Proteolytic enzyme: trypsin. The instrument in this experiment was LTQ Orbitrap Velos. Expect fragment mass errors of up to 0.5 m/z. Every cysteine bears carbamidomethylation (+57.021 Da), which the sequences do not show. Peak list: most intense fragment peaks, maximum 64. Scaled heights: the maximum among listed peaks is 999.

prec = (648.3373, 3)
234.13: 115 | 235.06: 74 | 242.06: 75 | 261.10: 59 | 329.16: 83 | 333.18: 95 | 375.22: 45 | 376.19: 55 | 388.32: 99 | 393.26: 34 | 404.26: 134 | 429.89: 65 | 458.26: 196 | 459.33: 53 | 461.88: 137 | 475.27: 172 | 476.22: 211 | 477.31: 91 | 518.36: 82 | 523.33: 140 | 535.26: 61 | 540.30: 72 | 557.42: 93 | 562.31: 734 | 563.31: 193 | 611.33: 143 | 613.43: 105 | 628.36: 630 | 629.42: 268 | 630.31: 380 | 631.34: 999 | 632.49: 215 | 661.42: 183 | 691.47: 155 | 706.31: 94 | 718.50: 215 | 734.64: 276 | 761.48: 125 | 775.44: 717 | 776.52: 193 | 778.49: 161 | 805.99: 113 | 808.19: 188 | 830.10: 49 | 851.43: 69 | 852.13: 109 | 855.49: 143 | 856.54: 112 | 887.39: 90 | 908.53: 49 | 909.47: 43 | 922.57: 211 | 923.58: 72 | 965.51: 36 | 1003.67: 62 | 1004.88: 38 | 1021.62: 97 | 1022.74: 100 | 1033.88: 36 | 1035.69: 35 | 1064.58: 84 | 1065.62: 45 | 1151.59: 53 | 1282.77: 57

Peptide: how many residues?
It has 20 residues.

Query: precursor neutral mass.
1941.990 Da. Working: subtract the proton mass 1.00728 from the m/z, then multiply by 3.

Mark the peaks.
234.13 → y2
333.18 → y3
404.26 → y4
475.27 → y5
562.31 → y6
661.42 → y7
718.50 → y8
775.44 → y9
388.32 → y9²⁺
922.57 → y10
461.88 → y10²⁺
1035.69 → y11
518.36 → y11²⁺
706.31 → y14²⁺
734.64 → y15²⁺
808.19 → y16²⁺
851.43 → y17²⁺
887.39 → y18²⁺
242.06 → b3
329.16 → b4
476.22 → b5
908.53 → b9
1021.62 → b10
613.43 → b12²⁺
1282.77 → b13
691.47 → b14²⁺
805.99 → b17²⁺
855.49 → b18²⁺
628.36 → b7-H2O
458.26 → b5-H2O or y5-NH3
761.48 → b8 or b16-H2O²⁺
477.31 → b5 13C
563.31 → y6 13C
629.42 → b7-H2O 13C
776.52 → y9 13C
923.58 → y10 13C

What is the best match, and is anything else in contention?
GLASFGIDFLM[Oxidation]GGVSAAVSK
Match confidence: very high, 99%

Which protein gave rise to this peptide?
Uncharacterized protein (POPTR_009G062200v4, A0ACC0SGW9, Populus trichocarpa), residues 85 to 104 (not unique: other genes encoding it, 2).

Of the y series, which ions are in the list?
y2, y3, y4, y5, y6, y7, y8, y9, y10, y11, y14, y15, y16, y17 and y18.

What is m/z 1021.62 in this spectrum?
What appears at m/z 1021.62 is b10, namely the first 10 residues (GLASFGIDFL), charge 1+.

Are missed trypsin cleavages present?
Missed sites: 0.